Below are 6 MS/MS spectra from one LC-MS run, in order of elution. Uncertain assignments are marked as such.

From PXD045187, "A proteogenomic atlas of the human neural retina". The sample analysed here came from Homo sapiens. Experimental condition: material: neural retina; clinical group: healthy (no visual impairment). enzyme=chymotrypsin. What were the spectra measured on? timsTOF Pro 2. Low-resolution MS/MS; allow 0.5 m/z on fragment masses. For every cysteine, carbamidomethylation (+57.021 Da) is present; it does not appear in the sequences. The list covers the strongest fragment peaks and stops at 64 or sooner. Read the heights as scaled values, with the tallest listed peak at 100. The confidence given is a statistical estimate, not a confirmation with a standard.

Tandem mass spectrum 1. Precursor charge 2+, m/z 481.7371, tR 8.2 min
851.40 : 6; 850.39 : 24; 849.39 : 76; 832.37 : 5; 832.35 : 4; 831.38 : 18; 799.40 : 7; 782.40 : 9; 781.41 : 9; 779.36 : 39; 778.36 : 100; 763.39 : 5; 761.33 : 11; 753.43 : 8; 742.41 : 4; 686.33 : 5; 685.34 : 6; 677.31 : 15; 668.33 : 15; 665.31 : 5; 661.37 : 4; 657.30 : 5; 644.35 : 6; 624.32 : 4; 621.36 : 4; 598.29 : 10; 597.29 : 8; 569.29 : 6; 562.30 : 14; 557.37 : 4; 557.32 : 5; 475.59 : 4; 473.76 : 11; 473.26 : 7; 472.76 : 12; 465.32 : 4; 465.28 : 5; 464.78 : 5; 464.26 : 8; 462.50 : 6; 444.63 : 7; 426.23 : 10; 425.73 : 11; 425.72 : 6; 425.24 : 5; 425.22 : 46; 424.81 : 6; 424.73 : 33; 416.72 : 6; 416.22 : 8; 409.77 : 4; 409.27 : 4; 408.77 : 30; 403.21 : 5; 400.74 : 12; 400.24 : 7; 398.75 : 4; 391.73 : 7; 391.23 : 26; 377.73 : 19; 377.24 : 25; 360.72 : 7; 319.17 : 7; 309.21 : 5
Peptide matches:
  LATDSRHY [65%]
  LATDRSHY [25%]
Annotated peaks under the best match: y2 = 319.17 | b7++ = 391.23 | y7++ = 425.22 | parent-H2O++ = 472.76 | y4 = 562.30 | b6 = 644.35 | y5 = 677.31 | a7 = 753.43 | y6-NH3 = 761.33 | b7-H2O = 763.39 | y6 = 778.36 | y6 isotope = 779.36 | b7 = 781.41 | y7-H2O = 831.38 | y7 = 849.39 | y7 isotope = 850.39

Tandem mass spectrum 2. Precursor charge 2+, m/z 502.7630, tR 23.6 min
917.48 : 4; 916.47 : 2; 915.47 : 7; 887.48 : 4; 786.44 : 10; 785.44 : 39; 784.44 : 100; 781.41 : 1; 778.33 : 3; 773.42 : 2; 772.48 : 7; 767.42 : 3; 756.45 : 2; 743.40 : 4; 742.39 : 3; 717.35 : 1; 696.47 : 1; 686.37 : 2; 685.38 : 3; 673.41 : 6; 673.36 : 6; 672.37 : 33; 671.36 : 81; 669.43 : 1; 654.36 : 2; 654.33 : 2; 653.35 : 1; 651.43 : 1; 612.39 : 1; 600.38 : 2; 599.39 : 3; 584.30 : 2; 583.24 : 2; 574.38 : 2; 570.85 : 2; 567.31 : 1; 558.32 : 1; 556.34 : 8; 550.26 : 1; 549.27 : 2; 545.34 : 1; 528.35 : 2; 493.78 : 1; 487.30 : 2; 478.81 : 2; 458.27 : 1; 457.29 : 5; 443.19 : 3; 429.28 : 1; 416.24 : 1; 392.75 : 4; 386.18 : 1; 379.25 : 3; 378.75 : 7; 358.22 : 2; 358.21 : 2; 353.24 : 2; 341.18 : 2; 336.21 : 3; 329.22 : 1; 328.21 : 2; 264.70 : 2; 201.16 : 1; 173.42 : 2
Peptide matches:
  SNRVVDLMA [99%]
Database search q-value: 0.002; Cleavage: one end was not made by the enzyme; Stretches of unproven order: N2-V4
Annotated peaks: b6++ = 336.21 | b4 = 457.29 | b4 isotope = 458.27 | a5 = 528.35 | b5 = 556.34 | b6 = 671.36 | b6 isotope = 672.37 | b7-NH3 = 767.42 | b7 = 784.44 | b7 isotope = 785.44 | a8 = 887.48 | b8 = 915.47 | b8 isotope = 916.47 | y8 = 917.48

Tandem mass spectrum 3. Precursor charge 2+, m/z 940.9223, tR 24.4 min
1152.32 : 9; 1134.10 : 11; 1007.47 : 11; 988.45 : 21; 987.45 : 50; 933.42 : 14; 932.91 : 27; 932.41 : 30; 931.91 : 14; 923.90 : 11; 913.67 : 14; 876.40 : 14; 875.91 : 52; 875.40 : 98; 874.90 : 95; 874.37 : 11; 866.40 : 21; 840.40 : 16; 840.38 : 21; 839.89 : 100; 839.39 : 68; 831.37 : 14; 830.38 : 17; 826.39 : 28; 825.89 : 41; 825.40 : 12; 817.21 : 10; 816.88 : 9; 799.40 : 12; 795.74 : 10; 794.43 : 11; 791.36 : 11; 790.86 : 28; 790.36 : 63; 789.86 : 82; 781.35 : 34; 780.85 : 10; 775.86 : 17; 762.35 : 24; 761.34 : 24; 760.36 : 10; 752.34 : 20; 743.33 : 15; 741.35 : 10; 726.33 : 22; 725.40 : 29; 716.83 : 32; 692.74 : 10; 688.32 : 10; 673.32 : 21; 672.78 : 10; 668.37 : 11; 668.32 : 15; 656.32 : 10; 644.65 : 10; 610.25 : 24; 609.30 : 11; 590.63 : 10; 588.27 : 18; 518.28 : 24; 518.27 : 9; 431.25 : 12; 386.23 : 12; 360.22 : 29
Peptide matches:
  TGFHETSNINDFSAGVAN [99%]
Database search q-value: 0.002; Cleavage: one end was not made by the enzyme; Stretches of unproven order: T1-T6, N10-F12
Annotated peaks: y4 = 360.22 | y5 = 431.25 | y6 = 518.28 | b6 = 673.32 | b7 = 760.36 | b15++ = 789.86 | b16++ = 839.39 | b8 = 874.37 | b17++ = 874.90 | parent-H2O++ = 932.41 | b9 = 987.45 | b9 isotope = 988.45 | y10 = 1007.47

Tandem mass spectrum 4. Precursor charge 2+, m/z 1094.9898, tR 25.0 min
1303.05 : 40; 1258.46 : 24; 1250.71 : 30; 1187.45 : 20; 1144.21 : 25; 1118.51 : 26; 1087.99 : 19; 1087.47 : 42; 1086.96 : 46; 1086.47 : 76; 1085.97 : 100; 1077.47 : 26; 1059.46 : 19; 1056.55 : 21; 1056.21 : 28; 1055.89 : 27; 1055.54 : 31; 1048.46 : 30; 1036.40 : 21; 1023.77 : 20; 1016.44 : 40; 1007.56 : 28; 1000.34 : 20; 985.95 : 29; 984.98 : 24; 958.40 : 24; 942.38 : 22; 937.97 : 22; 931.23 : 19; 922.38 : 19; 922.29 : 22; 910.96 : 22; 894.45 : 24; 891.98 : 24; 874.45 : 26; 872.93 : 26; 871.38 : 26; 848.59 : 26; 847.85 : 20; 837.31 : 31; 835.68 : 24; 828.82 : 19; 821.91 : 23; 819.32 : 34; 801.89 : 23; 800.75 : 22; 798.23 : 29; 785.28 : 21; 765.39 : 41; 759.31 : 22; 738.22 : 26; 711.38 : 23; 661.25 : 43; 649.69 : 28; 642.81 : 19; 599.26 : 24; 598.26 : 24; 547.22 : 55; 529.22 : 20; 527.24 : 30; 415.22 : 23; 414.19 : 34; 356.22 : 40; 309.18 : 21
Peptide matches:
  GTDGTDNPLSGGDQYQNITVH [75%]
Annotated peaks: y3 = 356.22 | b5-H2O = 414.19 | b6-H2O = 529.22 | b6 = 547.22 | b7 = 661.25 | y6 = 711.38 | y15++ = 821.91 | b9 = 871.38 | y7 = 874.45 | b10 = 958.40 | y19++ = 1016.44 | parent-H2O++ = 1085.97 | b13 = 1187.45

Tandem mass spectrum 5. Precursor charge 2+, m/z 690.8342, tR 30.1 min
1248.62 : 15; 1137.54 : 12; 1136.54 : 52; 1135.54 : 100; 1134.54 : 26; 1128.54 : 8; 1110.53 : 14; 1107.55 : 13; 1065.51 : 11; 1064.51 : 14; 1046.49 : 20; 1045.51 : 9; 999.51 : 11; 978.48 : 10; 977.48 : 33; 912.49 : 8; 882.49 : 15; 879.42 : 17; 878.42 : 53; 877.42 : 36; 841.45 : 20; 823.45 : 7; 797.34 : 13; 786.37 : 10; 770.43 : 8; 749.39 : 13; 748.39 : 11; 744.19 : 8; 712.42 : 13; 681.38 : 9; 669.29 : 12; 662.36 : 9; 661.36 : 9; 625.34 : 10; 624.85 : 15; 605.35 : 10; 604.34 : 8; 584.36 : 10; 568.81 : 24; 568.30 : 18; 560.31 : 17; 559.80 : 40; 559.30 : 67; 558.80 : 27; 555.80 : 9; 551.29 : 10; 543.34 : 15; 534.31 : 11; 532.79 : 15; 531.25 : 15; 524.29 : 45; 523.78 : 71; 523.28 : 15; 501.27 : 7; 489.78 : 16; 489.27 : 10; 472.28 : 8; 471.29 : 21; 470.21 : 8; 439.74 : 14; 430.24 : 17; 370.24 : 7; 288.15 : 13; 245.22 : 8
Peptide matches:
  SAAIGALQEASEAY [90%]
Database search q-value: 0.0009; Cleavage: one end was not made by the enzyme; Stretches of unproven order: S1-A6, A13-Y14
Annotated peaks: b6 = 471.29 | b6 isotope = 472.28 | b7 = 584.36 | y6 = 669.29 | b8 = 712.42 | y7 = 797.34 | b9-H2O = 823.45 | b9 = 841.45 | b10 = 912.49 | b11 = 999.51 | b12-H2O = 1110.53 | b12 = 1128.54 | y11-NH3 = 1134.54

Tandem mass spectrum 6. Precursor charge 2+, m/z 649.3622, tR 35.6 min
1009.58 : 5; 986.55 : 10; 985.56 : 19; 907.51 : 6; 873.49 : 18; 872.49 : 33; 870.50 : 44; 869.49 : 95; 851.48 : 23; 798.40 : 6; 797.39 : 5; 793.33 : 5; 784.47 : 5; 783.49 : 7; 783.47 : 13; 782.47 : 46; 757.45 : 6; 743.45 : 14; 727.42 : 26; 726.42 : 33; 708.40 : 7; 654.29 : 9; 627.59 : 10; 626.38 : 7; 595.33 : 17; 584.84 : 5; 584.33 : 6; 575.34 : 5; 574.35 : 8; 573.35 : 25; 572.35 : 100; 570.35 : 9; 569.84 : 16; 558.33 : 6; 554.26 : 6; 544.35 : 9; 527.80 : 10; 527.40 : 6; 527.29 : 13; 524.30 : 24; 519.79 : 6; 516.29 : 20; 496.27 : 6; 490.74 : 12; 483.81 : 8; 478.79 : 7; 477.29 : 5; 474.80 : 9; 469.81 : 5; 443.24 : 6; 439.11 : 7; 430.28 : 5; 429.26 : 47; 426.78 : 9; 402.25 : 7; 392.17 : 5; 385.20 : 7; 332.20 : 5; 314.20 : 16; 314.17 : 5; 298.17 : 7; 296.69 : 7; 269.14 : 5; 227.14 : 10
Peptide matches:
  KCGLLPISPEAL [90%]
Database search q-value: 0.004; Cleavage: one end was not made by the enzyme; Stretches of unproven order: K1-C2, G3-L5, P6-I7, E10-L12
Annotated peaks: y3-H2O = 314.20 | y3 = 332.20 | y4 = 429.26 | y4 isotope = 430.28 | b9++ = 483.81 | y5 = 516.29 | a5 = 544.35 | b5-H2O = 554.26 | b5 = 572.35 | b5 isotope = 573.35 | y7-H2O = 708.40 | y7 = 726.42 | b7 = 782.47 | b7 isotope = 783.47 | b8-H2O = 851.48 | b8 = 869.49 | b8 isotope = 870.50 | y10 = 1009.58